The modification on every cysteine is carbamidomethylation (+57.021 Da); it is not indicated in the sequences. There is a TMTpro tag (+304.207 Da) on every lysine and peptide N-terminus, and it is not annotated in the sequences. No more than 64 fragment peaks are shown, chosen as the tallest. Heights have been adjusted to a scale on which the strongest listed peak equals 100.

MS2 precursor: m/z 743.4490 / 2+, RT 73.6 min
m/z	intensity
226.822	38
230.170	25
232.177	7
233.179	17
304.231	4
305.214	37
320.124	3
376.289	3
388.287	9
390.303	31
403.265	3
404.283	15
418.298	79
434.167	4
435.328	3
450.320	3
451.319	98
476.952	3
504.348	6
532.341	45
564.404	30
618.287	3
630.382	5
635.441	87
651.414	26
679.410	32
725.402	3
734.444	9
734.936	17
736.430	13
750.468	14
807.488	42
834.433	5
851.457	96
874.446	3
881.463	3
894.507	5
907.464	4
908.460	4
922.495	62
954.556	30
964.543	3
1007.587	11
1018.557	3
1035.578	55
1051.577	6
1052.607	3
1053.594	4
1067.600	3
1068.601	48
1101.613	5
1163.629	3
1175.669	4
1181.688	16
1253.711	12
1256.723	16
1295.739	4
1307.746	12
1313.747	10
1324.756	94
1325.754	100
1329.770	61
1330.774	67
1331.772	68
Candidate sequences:
1) LNFGDAIK (toss-up)
2) INFGDAIK (toss-up)
The sequence fits with Ile and with Leu.
Measured neutral mass: 1484.883 Da
Peaks accounted for (best match): [(451.32, "y1"), (564.40, "y2"), (635.44, "y3"), (750.47, "y4"), (807.49, "y5"), (954.56, "y6"), (1068.60, "y7"), (418.30, "b1"), (532.34, "b2"), (679.41, "b3"), (736.43, "b4"), (851.46, "b5"), (922.50, "b6"), (1035.58, "b7"), (1051.58, "y7-NH3"), (834.43, "b5-NH3"), (1018.56, "b7-NH3"), (390.30, "a1"), (504.35, "a2"), (651.41, "a3"), (1007.59, "a7"), (734.44, "prec-H2O++"), (734.94, "prec-NH3++"), (320.12, "internal FGD"), (434.17, "internal NFGD"), (305.21, "cleaved tag")]

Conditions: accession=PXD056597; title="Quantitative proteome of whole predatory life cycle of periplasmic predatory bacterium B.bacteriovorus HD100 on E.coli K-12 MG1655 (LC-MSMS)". Material from Bdellovibrio bacteriovorus HD100 was analysed. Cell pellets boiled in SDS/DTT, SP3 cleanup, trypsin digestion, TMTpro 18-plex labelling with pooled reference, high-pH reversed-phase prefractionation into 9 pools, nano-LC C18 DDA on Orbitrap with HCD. Conditions of this sample: strain: HD100 and K-12 MG1655; material: cell pellet; genotype: wild type; medium: Ca/HEPES buffer. enzyme=trypsin. For these measurements the instrument was Orbitrap Fusion Lumos.